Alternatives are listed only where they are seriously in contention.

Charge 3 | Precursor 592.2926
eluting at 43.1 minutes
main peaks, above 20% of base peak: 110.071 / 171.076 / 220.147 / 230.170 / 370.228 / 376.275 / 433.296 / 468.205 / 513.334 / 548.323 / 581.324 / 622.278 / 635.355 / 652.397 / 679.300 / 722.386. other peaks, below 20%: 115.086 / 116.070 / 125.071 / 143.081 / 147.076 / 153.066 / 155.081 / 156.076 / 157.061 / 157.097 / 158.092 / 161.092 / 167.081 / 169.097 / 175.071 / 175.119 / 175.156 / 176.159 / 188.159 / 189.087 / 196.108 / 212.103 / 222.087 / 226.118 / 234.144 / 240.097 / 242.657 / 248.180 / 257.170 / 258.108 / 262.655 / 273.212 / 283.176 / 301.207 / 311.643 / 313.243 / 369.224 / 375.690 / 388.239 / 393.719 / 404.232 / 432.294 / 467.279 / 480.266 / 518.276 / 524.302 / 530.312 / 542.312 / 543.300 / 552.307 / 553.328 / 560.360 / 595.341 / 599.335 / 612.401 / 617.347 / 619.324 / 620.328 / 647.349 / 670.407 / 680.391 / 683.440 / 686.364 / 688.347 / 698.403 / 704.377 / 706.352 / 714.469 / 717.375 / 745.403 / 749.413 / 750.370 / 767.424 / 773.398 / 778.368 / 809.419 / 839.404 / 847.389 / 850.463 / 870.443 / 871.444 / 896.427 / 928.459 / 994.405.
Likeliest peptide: [TMT6plex]-AS[Phospho]PGGVSTSSSDGK[TMT6plex]
Estimated confidence: confident
Mods: a TMT 6/10/11-plex tag on the N-terminus, phosphorylation on S2 and a TMT 6/10/11-plex tag on K14 | Molecular formula: C64[13C]8H122N17[15N]2O30P | Calculated monoisotopic mass: 1773.8552 Da | Precursor error: +0.5 ppm | Intensity explained: 62% | Backbone bonds with an ion: 11 of 13 | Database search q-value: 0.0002 | Source protein: Atrophin-1 (ATN1, P54259) | Order not shown by the fragments: P3-G4, S7-T8
Marked peaks: 376.28: y1; 433.30: y2; 548.32: y3; 635.36: y4; 722.39: y5; 809.42: y6; 301.21: b1; 468.21: b2; 622.28: b4; 679.30: b5; 778.37: b6; 530.31: y3-H2O; 617.35: y4-H2O; 704.38: y5-H2O; 370.23: b2-H3PO4; 467.28: b3-H3PO4; 524.30: b4-H3PO4; 581.32: b5-H3PO4; 680.39: b6-H3PO4; 767.42: b7-H3PO4; 847.39: b7-H2O; 273.21: a1; 750.37: a6; 147.08: internal-SS-CO; 155.08: internal-PG; 157.06: internal-SS-H2O; 157.10: internal-GV; 161.09: internal-ST-CO; 171.08: internal-ST-H2O; 175.07: internal-SS; 189.09: internal-ST; 212.10: internal-PGG; 230.17: intact tag

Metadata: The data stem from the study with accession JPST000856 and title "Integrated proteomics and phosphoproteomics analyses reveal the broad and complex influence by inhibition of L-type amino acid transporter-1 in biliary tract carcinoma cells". The biological material was derived from Homo sapiens. Conditions of this sample: strain: KKU-100; material: biliary tract cancer cells; extract: IMAC phosphopeptide enrichment. The enzyme used for digestion was trypsin. Acquisition instrument: Q Exactive.